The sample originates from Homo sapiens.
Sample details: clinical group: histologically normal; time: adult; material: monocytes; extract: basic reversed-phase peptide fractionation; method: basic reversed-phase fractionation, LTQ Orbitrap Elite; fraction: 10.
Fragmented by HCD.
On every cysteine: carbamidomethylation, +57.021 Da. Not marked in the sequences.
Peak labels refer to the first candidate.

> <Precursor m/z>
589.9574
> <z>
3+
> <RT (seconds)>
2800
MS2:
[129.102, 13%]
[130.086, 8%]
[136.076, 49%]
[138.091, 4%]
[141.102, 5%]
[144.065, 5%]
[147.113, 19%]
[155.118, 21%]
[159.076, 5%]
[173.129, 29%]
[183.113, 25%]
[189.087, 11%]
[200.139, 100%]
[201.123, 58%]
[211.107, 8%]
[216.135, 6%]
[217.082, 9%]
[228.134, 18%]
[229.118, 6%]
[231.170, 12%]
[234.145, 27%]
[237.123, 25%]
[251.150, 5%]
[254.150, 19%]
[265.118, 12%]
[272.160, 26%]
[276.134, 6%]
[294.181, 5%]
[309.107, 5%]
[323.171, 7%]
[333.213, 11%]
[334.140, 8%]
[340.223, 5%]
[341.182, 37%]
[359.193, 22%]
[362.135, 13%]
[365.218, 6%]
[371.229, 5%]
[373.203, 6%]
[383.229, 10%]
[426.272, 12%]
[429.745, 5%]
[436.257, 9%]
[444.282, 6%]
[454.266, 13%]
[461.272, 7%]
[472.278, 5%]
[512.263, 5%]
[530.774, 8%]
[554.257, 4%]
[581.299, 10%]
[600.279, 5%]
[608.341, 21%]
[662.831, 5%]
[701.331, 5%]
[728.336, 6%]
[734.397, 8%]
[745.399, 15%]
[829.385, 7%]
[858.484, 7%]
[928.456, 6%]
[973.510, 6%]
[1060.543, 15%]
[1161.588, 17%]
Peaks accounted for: 129.102 y1-H2O+, 130.086 y1-NH3+, 136.076 immonium Y, 147.113 y1+, 189.087 TS internal, 200.139 a2+, 201.123 LD-CO internal, 211.107 b2-NH3+, 216.135 y2-H2O+, 217.082 DT internal, 228.134 b2+, 229.118 LD internal, 234.145 y2+, 237.123 TY-CO internal, 251.150 LH internal, 265.118 TY internal, 276.134 FQ internal, 333.213 y3+, 373.203 y6++, 429.745 y7++, 461.272 y4+, 512.263 HFQV internal, 530.774 y9++, 581.299 y10++, 608.341 y5+, 662.831 y11++, 745.399 y6+, 858.484 y7+, 973.510 y8+, 1060.543 y9+, 1161.588 y10+
Top hit: NLDTYTSDLHFQVSK [99%]
Elemental formula: C78H118N20O27
Monoisotopic mass: 1766.8475 Da
Precursor mass error: +1.6 ppm
Share of listed intensity explained: 59%
Bonds covered: 12 of 14
Organism: Homo sapiens